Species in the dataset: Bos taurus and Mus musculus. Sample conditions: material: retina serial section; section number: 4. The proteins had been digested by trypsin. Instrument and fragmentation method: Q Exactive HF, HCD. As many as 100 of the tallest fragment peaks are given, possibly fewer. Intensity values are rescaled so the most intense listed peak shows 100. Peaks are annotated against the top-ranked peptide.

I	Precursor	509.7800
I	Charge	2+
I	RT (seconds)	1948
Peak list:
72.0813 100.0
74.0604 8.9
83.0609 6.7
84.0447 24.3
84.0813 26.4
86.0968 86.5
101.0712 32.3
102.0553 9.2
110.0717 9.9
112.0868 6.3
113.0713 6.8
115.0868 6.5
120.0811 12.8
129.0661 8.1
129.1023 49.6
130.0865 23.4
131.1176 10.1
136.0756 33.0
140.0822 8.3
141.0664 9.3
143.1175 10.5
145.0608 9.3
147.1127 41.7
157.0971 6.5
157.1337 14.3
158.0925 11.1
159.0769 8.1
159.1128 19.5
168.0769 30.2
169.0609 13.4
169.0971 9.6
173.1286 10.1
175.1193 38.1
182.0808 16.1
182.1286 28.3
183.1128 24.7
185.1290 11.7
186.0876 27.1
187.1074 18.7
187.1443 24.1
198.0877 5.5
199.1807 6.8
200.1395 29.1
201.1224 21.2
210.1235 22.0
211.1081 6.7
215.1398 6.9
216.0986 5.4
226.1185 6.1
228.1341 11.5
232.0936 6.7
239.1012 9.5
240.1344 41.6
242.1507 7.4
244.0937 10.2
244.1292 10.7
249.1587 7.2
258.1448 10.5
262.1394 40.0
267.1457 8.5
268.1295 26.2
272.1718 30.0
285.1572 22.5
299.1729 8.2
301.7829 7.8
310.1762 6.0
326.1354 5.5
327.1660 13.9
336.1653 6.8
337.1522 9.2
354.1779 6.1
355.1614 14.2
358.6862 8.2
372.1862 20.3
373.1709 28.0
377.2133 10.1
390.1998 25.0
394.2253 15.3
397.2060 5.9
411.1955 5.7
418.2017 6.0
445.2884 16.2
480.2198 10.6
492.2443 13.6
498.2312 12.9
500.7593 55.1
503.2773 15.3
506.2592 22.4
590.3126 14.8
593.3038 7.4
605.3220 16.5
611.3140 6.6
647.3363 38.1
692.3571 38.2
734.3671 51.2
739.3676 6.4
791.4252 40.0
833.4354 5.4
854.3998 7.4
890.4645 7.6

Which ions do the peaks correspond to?
y_1	175.12
y_3	377.21
y_4	506.26
y_5	605.32
y_6	692.36
y_7	791.43
b_2	228.13
y_1-NH3	158.09
b_2-H2O	210.12
b_2-NH3	211.11
b_3-NH3	310.18
b_4-NH3	397.21
a_1	101.07
a_2	200.14
imm. V	72.08
imm. T	74.06
imm. E-H2O	84.04
imm. E	102.06
imm. R-NH3	112.09

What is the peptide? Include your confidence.
QVVSVETTR
ID confidence: 99%
Alternatives: -

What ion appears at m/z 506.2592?
Peak at m/z 506.2592, assigned y_4: the last 4 residues (ETTR), charge 1+.